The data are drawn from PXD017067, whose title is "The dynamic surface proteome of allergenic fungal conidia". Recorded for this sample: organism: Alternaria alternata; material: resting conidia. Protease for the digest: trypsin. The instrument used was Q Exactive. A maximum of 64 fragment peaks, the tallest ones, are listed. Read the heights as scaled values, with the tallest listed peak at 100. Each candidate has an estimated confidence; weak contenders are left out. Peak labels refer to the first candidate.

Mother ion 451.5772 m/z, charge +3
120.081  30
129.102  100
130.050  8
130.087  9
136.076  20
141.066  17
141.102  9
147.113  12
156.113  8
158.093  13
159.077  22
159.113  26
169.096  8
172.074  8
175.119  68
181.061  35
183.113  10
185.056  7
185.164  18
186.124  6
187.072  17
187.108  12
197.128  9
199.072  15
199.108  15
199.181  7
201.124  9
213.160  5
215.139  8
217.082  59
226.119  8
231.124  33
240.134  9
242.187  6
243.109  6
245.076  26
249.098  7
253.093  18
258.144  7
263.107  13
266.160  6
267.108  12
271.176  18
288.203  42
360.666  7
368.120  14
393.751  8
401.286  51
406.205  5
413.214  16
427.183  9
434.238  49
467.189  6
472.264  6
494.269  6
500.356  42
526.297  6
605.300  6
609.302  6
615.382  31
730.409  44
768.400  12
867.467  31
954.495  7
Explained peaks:
ion	m/z
y1 +R	175.119
y2 +L	288.203
y3 +I	401.286
y4 +V	500.356
y5 +D	615.382
y6 +D	730.409
y7 +H	867.467
y7²⁺	434.238
b2 +DE	245.076
b7²⁺	427.183
y1-NH3	158.093
y2-NH3	271.176
b5-H2O	605.300
b6-H2O²⁺	360.666
a2	217.082
int VI-CO	185.164
int VI	213.160
int LK	242.187
int HD	253.093
int KH	266.160
int HDD	368.120
int HDDV	467.189
int LKHD	494.269
Best candidate: DELKHDDVILR
P(correct): 0.50
Also possible: DELKHDDVLLR (0.50)